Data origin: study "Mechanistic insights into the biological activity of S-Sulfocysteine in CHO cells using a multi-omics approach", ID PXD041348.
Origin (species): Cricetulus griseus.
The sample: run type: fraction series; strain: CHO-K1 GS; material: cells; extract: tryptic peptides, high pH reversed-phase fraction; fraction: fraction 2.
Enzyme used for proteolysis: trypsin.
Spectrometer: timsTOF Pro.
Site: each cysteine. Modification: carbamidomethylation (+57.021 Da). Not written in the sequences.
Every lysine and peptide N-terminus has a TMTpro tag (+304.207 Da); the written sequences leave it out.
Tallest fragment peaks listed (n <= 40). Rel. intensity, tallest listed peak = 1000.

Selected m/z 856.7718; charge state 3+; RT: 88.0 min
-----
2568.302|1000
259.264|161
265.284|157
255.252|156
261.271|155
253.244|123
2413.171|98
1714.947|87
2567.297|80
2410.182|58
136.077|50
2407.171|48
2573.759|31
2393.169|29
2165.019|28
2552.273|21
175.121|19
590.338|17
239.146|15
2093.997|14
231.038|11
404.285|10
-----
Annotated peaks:
  175.121 y(1) +R
  2093.997 y(14)
  2165.019 y(15) +A
  404.285 b(1) +V
  590.338 b(3) +AD
  2568.302 precursor
  136.077 imm Y
Sequence: VADYCENNYIQATDKR
Match probability: 90%
Modified residues: only the fixed ones | Chemical formula: C98[13C]14H176N26[15N]4O36S | Calculated monoisotopic mass: 2567.2935 Da | Precursor mass error: +0.0 ppm | Intensity explained: 48% | Species: Cricetulus griseus | Measured neutral mass: 2567.294 Da